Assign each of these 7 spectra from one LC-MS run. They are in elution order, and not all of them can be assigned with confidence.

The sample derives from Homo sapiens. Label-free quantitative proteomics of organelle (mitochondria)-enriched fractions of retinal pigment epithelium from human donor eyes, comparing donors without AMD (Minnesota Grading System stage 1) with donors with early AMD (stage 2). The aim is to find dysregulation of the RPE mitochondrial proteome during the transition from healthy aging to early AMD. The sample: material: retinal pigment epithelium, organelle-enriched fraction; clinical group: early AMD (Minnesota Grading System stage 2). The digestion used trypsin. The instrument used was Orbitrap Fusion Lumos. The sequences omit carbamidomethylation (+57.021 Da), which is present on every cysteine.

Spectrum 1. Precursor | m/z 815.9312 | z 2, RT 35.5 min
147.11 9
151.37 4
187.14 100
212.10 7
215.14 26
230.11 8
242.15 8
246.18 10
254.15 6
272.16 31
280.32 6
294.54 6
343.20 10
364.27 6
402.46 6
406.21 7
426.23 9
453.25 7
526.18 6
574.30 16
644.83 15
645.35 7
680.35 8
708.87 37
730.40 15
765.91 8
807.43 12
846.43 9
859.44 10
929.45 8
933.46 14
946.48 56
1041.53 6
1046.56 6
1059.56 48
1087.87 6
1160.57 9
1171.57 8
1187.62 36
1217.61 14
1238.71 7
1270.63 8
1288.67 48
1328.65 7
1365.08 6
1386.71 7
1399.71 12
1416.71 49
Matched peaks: [(147.11, "y1 +K"), (246.18, "y2 +V"), (406.21, "y3 +C"), (574.30, "y5 +PA"), (730.40, "y6 +R"), (859.44, "y7 +E"), (946.48, "y8 +S"), (1059.56, "y9 +L"), (1187.62, "y10 +Q"), (1288.67, "y11 +T"), (644.83, "y11++"), (680.35, "y12++ +A"), (1416.71, "y13 +G"), (708.87, "y13++"), (215.14, "b2 +TL"), (272.16, "b3 +G"), (343.20, "b4 +A"), (929.45, "y8-NH3"), (1399.71, "y13-NH3"), (254.15, "b3-H2O"), (426.23, "b5-H2O"), (187.14, "a2"), (212.10, "TQ-H2O internal"), (230.11, "TQ internal"), (242.15, "QL internal")]
Proposed peptides:
- TLGATQLSERPACVK, probability 0.99

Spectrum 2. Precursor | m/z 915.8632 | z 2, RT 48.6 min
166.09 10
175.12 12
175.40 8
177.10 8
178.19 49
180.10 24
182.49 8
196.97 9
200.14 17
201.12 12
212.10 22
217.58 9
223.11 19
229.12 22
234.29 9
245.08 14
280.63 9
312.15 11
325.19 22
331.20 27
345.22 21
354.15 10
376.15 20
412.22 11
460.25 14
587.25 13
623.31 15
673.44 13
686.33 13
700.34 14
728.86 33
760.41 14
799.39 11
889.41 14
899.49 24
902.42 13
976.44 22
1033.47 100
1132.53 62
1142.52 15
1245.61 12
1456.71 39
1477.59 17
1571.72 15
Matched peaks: [(166.09, "y1 +F"), (223.11, "y2 +G"), (354.15, "y3 +M"), (229.12, "b2 +VE"), (686.33, "b6"), (902.42, "b8 +SE"), (1477.59, "b13"), (201.12, "a2")]
Proposed peptides:
- VEAKEESEESDEDMGF, probability 0.90

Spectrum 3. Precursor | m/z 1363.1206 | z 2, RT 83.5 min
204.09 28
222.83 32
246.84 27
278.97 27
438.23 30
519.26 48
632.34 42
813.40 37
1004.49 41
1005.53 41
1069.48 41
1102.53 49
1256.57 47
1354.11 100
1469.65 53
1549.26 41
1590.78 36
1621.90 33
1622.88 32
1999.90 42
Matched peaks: [(519.26, "y4"), (632.34, "y5 +I"), (1004.49, "y8 +QED"), (1469.65, "y12"), (1999.90, "y17"), (813.40, "b8"), (1256.57, "b12"), (1354.11, "precursor-H2O++")]
Proposed peptides:
- LTAMATHSESNLSCFAQEDIAICR, probability 0.90

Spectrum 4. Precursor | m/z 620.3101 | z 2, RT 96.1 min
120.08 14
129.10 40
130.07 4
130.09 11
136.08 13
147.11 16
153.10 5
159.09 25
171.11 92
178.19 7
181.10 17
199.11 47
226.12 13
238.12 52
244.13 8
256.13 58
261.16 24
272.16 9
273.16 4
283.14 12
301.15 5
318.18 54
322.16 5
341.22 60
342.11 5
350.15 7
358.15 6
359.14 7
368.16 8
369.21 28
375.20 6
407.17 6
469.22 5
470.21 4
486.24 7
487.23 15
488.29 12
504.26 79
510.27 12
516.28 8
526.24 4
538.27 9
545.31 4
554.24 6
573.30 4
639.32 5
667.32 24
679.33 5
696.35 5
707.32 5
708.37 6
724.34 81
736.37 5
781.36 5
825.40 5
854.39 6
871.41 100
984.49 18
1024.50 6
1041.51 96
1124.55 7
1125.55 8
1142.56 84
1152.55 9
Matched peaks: [(147.11, "y1 +K"), (261.16, "y2 +N"), (318.18, "y3 +G"), (504.26, "y4 +W"), (667.32, "y5 +Y"), (724.34, "y6 +G"), (871.41, "y7 +F"), (984.49, "y8 +L"), (1041.51, "y9 +G"), (1142.56, "y10 +T"), (199.11, "b2 +PT"), (256.13, "b3 +G"), (369.21, "b4 +L"), (516.28, "b5 +F"), (573.30, "b6 +G"), (736.37, "b7 +Y"), (129.10, "y1-H2O"), (130.09, "y1-NH3"), (244.13, "y2-NH3"), (301.15, "y3-NH3"), (487.23, "y4-NH3"), (707.32, "y6-NH3"), (854.39, "y7-NH3"), (1124.55, "y10-H2O"), (181.10, "b2-H2O"), (238.12, "b3-H2O"), (171.11, "a2"), (341.22, "a4"), (488.29, "a5"), (545.31, "a6"), (708.37, "a7"), (272.16, "TGL internal"), (322.16, "YW-CO internal"), (350.15, "YW internal"), (358.15, "WGN internal"), (368.16, "FGY internal"), (375.20, "GLFG internal"), (407.17, "GYW internal"), (554.24, "FGYW internal"), (120.08, "immonium F"), (136.08, "immonium Y"), (159.09, "immonium W")]
Proposed peptides:
- PTGLFGYWGNK, probability 0.99

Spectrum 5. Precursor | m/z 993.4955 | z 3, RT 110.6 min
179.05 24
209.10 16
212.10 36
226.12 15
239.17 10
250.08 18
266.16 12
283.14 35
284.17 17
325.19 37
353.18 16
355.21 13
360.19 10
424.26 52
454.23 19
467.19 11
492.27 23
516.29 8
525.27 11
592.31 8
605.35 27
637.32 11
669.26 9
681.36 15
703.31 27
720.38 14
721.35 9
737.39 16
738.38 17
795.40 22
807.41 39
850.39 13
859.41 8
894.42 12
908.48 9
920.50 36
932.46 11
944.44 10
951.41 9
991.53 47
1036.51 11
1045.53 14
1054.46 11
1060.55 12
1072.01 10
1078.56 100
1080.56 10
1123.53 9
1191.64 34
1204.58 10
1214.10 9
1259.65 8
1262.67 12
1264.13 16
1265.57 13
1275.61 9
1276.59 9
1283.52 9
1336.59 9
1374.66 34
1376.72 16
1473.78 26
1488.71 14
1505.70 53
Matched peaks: [(284.17, "y2 +HK"), (355.21, "y3 +A"), (492.27, "y4 +H"), (605.35, "y5 +L"), (720.38, "y6 +D"), (807.41, "y7 +S"), (920.50, "y8 +L"), (991.53, "y9 +A"), (1078.56, "y10 +S"), (1191.64, "y11 +L"), (1262.67, "y12 +A"), (1376.72, "y13 +N"), (1473.78, "y14 +P"), (737.39, "y14++"), (1264.13, "y24++"), (738.38, "b8"), (908.48, "b10 +VA"), (1045.53, "b11 +H"), (1259.65, "b13 +VD"), (1374.66, "b14 +D"), (1505.70, "b15 +M"), (894.42, "b18++ +PNA"), (266.16, "y2-H2O"), (1060.55, "y10-H2O"), (1204.58, "y23-H2O++"), (721.35, "b8-NH3"), (850.39, "b17-NH3++"), (209.10, "AH internal"), (212.10, "PN internal"), (283.14, "PNA internal"), (353.18, "AD[Dehydrated]AL internal"), (467.19, "HVDD internal")]
Proposed peptides:
- VAD[Dehydrated]ALTNAVAHVDDMPNALSALSDLHAHK, probability 0.75
- VADALT[Dehydrated]NAVAHVDDMPNALSALSDLHAHK, probability 0.05
- something unlisted, probability 0.20
Positional isomers that this scan does not fully resolve.

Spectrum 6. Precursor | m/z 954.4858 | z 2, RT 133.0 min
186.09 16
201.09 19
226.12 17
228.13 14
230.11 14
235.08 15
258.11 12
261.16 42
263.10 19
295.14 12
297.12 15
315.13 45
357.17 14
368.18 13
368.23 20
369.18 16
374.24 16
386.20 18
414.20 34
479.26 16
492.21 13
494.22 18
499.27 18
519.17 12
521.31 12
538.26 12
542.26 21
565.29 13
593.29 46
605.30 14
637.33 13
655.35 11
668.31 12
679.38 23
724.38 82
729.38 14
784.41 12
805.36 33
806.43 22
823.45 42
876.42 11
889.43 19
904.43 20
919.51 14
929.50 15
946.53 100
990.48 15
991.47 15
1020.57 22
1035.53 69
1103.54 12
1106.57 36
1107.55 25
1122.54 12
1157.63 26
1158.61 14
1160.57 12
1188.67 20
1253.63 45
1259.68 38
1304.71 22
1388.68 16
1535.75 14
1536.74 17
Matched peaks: [(368.23, "y3 +HVI"), (499.27, "y4 +M"), (724.38, "y6 +PQ"), (823.45, "y7 +V"), (1035.53, "y9 +PD"), (1106.57, "y10 +A"), (1253.63, "y11 +F"), (186.09, "b3 +GGA"), (315.13, "b4 +E"), (414.20, "b5 +V"), (542.26, "b6 +Q"), (655.35, "b7 +I"), (806.43, "y7-NH3"), (297.12, "b4-H2O"), (637.33, "b7-H2O"), (784.41, "b8-H2O"), (386.20, "a5"), (258.11, "GAE internal"), (494.22, "PQMH internal"), (593.29, "PQMHV internal"), (668.31, "PDVPQM internal")]
Proposed peptides:
- GGAEVQIFAPDVPQMHVI, probability 0.99

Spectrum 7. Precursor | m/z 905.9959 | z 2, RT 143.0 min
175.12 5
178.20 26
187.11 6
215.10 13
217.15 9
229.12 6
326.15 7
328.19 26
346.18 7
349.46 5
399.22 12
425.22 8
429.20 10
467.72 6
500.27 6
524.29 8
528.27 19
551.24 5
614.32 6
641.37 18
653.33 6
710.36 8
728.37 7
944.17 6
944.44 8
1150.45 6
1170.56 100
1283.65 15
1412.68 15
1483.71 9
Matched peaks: [(217.15, "y2 +VV"), (641.37, "y6"), (229.12, "b2 +EV"), (328.19, "b3 +V"), (528.27, "b5 +EA"), (710.36, "b7-H2O"), (500.27, "a5"), (326.15, "PPM internal"), (399.22, "VVEA internal"), (425.22, "PPMV internal"), (524.29, "PPMVV internal")]
Proposed peptides:
- EVVEAVTIVETPPMVVV, probability 0.90